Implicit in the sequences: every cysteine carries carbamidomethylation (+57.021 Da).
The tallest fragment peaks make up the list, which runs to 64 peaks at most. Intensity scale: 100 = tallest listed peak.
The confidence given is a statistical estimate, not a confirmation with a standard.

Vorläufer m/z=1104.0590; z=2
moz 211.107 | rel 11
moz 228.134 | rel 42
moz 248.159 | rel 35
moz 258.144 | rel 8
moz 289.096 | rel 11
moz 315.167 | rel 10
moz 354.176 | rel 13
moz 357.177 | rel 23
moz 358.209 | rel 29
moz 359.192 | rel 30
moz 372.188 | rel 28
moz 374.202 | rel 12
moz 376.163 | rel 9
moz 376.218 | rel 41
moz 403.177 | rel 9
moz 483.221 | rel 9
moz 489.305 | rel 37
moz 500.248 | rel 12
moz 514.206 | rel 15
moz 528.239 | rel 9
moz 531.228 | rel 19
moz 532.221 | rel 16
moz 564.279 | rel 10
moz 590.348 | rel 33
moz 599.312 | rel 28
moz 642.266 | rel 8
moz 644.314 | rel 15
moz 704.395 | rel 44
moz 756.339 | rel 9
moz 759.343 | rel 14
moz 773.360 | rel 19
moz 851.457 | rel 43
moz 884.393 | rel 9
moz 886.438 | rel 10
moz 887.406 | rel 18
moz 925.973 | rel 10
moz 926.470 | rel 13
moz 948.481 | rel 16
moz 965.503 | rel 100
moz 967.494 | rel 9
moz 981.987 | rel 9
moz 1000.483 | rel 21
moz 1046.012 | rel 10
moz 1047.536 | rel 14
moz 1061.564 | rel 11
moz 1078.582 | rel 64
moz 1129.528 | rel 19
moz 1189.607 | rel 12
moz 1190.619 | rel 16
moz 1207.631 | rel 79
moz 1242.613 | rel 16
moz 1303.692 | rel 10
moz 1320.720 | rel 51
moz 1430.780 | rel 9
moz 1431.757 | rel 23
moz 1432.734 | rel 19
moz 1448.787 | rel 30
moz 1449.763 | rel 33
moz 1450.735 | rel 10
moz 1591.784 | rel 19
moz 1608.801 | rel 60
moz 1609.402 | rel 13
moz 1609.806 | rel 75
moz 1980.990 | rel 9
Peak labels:
- y2 +TK, 248.159
- y3 +Q, 376.218
- y4 +L, 489.305
- y5 +T, 590.348
- y6 +N, 704.395
- y7 +F, 851.457
- y8 +N, 965.503
- y9 +I, 1078.582
- y10 +E, 1207.631
- y11 +L, 1320.720
- y12 +Q, 1448.787
- y13 +C, 1608.801
- y14²⁺ +K[GG], 925.973
- b2 +VQ, 228.134
- b3 +E, 357.177
- b4 +K[GG], 599.312
- b5 +C, 759.343
- b6 +Q, 887.406
- b7 +L, 1000.483
- b8 +E, 1129.528
- b9 +I, 1242.613
- y3-H2O, 358.209
- y3-NH3, 359.192
- y8-NH3, 948.481
- y9-NH3, 1061.564
- y10-H2O, 1189.607
- y10-NH3, 1190.619
- y11-NH3, 1303.692
- y12-H2O, 1430.780
- y12-NH3, 1431.757
- y13-NH3, 1591.784
- y15-NH3²⁺, 981.987
- y16-NH3²⁺, 1046.012
- b2-NH3, 211.107
- int. CQ, 289.096
- int. EK[GG]-H2O, 354.176
- int. EK[GG], 372.188
- int. NFN, 376.163
- int. K[GG]C, 403.177
- int. QEK[GG], 500.248
- int. EK[GG]C-H2O, 514.206
- int. EK[GG]C, 532.221
- int. K[GG]CQL, 644.314
- y14²⁺ isotope, 926.470
- y13 isotope, 1609.806
Likeliest peptide: VQEK[GG]CQLEINFNTLQTK
Confidence: 99%
Modifications: a diglycine remnant of ubiquitin on K4 | Calculated mass: 2206.1052 Da | Error: -0.8 ppm | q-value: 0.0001 | Order not shown by the fragments: V1-Q2, T16-K17

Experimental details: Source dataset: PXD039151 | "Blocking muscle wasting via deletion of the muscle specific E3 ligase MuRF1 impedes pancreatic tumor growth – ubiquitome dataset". The sample was sourced from Mus musculus. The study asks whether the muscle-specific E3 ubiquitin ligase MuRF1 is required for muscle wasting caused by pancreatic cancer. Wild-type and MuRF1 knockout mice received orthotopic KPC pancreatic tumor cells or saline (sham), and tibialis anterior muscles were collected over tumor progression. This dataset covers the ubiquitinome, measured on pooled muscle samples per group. Tibialis anterior muscles pooled per group (3-6 mice), proteins extracted and trypsin digested, diGly (K-ε-GG) peptides enriched with the PTMScan Ubiquitin Remnant Motif kit, LC-MS/MS on Orbitrap Fusion Lumos. Recorded for this sample: material: tibialis anterior muscle (pooled); extract: diGly (K-ε-GG) ubiquitin remnant peptide enrichment. The digest was prepared with trypsin. Fragment spectra were generated by HCD and measured on Orbitrap Fusion Lumos.